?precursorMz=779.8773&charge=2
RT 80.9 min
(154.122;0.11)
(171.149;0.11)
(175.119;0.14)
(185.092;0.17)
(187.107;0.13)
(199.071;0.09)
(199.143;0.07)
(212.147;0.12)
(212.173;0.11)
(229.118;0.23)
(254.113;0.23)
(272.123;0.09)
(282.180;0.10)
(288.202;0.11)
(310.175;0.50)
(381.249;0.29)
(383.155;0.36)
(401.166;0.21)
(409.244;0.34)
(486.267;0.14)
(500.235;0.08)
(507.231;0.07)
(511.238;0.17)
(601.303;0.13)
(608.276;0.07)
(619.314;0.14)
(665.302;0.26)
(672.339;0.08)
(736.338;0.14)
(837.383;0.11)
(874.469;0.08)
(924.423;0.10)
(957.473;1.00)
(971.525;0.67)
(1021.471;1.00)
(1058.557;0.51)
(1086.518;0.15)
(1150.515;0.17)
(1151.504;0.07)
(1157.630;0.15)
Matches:
1. (pyro)-QVVVEPSTAGTAGM(ox)GR, 99%
Modifications: cyclisation to pyroglutamate on the N-terminus and oxidation on M14 | Calculated monoisotopic mass: 1557.7457 Da | Error: -3.6 ppm | Matched intensity: 55% | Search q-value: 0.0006 | From protein: RRM domain-containing protein (CHLRE_07g338900v5, A0A2K3DKE3) | Protein positions: 399-414 | Taxon: Chlamydomonas reinhardtii | Measured neutral mass: 1557.740 Da
Ion assignments: y1 = 175.12, a3 = 282.18, b3 = 310.18, a4 = 381.25, b4 = 409.24, y5 = 507.23, y11++ = 511.24, y7-CH4SO = 601.30, y6 = 608.28, y7 = 665.30, y8-CH4SO = 672.34, y8 = 736.34, y9 = 837.38, y10 = 924.42, y11-CH4SO = 957.47, y11 = 1021.47, y12-CH4SO = 1086.52, y12 = 1150.52

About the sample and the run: Species: Chlamydomonas reinhardtii. Sample conditions: material: cells; extract: N-terminal peptides enriched by strong cation exchange; mix: wild type (light label) and metacaspase mutant (heavy label). Proteolysis was carried out with trypsin. Mass spectrometer: Q Exactive HF. Fragmentation method: HCD.